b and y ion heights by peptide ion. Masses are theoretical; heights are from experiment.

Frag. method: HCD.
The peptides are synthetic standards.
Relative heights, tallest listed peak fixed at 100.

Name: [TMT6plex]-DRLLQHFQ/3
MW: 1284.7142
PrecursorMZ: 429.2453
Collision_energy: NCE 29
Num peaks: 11
147.076 24 y1
251.153 2 b2^2
294.145 12 y2
345.197 9 b1
364.237 2 b4^2
428.266 26 b5^2
431.204 1 y3
471.269 3 y7^2
496.796 100 b6^2
570.330 20 b7^2
855.525 3 b5

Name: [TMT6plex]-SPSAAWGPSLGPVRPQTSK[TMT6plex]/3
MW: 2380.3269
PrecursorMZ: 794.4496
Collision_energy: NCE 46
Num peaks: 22
317.202 100 b1
376.276 30 y1
463.308 22 y2
473.288 23 y6^2
501.287 30 b3
564.355 18 y3
571.348 4 y8^2
572.324 64 b4
599.859 3 y9^2
643.361 56 b5
656.401 4 y10^2
692.414 9 y4
748.443 8 y12^2
776.954 7 y13^2
789.467 59 y5
829.441 13 b6
886.462 17 b7
945.568 5 y6
1070.547 4 b9
1198.711 6 y9
1495.879 5 y12
1552.901 9 y13

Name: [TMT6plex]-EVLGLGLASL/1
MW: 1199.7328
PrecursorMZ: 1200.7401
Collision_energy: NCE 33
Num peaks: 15
219.134 2 y2
290.171 2 y3
359.213 71 b1
458.281 100 b2
460.277 2 y5
571.365 91 b3
573.361 1 y6
628.387 100 b4
630.382 2 y7
741.471 70 b5
743.466 3 y8
798.492 83 b6
911.576 56 b7
982.613 40 b8
1069.646 14 b9

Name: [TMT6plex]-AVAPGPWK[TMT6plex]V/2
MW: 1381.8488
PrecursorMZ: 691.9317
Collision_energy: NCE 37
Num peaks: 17
301.207 74 b1
379.742 6 y4^2
400.276 100 b2
456.779 9 y6^2
471.313 100 b3
475.344 21 y2
492.297 2 y7^2
568.366 3 b4
625.387 10 b5
633.392 18 b8^2
661.423 3 y3
758.476 19 y4
815.498 15 y5
908.519 3 b7
912.550 74 y6
983.588 21 y7
1082.656 6 y8

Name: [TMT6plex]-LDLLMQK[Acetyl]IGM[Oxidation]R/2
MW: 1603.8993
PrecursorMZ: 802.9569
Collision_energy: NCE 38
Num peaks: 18
175.119 25 y1
343.254 32 b1
379.176 3 y3
458.281 100 b2
492.260 1 y4
557.331 12 b7^2
571.365 29 b3
684.449 34 b4
790.424 1 y6
815.490 18 b5
921.464 1 y7
943.548 16 b6
1034.549 1 y8
1113.654 16 b7
1147.633 2 y9
1226.738 6 b8
1262.660 1 y10
1283.760 3 b9

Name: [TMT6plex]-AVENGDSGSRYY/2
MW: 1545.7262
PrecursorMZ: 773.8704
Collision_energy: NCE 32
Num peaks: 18
182.081 3 y1
301.207 22 b1
345.145 7 y2
400.276 14 b2
529.318 14 b3
601.802 32 b10^2
643.361 7 b4
683.333 9 b11^2
700.383 4 b5
732.331 100 y6
815.410 82 b6
902.442 11 b7
904.380 7 y8
959.463 7 b8
1018.422 17 y9
1046.495 6 b9
1147.465 20 y10
1246.533 21 y11